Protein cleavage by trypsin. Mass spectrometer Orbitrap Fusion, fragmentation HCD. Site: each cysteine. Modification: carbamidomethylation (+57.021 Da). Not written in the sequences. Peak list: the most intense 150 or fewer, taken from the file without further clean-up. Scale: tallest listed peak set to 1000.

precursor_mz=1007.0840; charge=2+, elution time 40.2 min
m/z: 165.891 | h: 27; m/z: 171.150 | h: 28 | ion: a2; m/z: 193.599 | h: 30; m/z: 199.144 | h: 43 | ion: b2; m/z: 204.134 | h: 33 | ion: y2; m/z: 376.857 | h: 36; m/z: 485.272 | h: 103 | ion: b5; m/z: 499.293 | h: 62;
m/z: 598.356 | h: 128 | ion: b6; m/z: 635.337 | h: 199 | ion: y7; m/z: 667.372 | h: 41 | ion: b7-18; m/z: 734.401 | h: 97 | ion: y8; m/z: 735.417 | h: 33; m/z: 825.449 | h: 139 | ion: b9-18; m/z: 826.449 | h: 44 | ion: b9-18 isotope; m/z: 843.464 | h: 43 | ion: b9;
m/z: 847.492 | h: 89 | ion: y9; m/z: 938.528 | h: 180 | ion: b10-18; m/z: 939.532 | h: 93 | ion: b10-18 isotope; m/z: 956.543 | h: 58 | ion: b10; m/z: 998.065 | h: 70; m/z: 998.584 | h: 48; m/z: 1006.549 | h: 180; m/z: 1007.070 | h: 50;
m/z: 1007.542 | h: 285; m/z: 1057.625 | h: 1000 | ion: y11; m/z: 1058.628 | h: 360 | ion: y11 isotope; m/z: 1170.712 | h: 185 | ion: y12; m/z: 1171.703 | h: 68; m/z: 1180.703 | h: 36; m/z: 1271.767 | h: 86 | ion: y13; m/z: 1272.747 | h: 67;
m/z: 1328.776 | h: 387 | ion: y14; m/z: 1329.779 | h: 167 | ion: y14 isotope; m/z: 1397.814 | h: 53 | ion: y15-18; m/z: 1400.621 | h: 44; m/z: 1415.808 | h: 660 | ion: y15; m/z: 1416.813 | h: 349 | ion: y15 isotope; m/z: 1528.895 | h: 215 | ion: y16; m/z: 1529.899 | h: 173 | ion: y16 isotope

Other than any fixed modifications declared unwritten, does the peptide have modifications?
Negative.

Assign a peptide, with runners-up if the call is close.
VVASQLSGTIPIIVSSGSLGK
P(correct): 99%
Alternatives: none in contention

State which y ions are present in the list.
y2, y7, y8, y9, y11, y12, y13, y14, y15 and y16.